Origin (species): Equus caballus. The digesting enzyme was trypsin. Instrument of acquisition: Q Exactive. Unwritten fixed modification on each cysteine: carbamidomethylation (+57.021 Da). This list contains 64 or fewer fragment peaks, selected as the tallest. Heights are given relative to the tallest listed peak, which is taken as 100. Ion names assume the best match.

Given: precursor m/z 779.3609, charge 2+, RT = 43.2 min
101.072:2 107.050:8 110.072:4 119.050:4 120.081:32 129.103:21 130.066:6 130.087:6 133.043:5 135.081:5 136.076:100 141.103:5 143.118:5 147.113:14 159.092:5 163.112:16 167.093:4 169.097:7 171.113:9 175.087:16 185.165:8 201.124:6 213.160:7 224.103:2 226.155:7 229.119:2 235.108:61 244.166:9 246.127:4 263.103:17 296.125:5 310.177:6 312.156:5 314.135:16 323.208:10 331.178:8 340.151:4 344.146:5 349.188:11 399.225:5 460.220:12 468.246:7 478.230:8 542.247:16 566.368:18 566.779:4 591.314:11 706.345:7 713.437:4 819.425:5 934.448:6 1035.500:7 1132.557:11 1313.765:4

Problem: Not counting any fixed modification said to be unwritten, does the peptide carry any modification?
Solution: Yes, oxidation on W11.

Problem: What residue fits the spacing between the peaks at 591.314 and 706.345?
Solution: The difference is 115.031, which corresponds to aspartate (D), residue mass 115.027.

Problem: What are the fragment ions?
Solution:
y1	147.113
y2	349.188
y3	478.230
y4	591.314
y5	706.345
y6	819.425
y7	934.448
y8	1035.500
y9	1132.557
y9 2+	566.779
b2	263.103
y1-H2O	129.103
y1-NH3	130.087
y2-H2O	331.178
y3-H2O	460.220
a2	235.108
int(DI-CO)	201.124
int(DI)	229.119
int(PTD-H2O)	296.125
int(PTD)	314.135
int(DID)	344.146
int(PTDID)	542.247
Imm-F	120.081
Imm-Y	136.076
Imm-W	159.092

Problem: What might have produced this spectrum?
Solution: DFYPTDIDIEW(+15.99)K
Conf.: high, 90%

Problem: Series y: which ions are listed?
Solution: y1, y2, y3, y4, y5, y6, y7, y8 and y9.

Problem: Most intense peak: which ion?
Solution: m/z 136.076 is labelled Imm-Y, which refers to the immonium ion of tyrosine.

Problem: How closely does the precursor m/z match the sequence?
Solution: +2.4 ppm, based on a calculated m/z of 779.3590.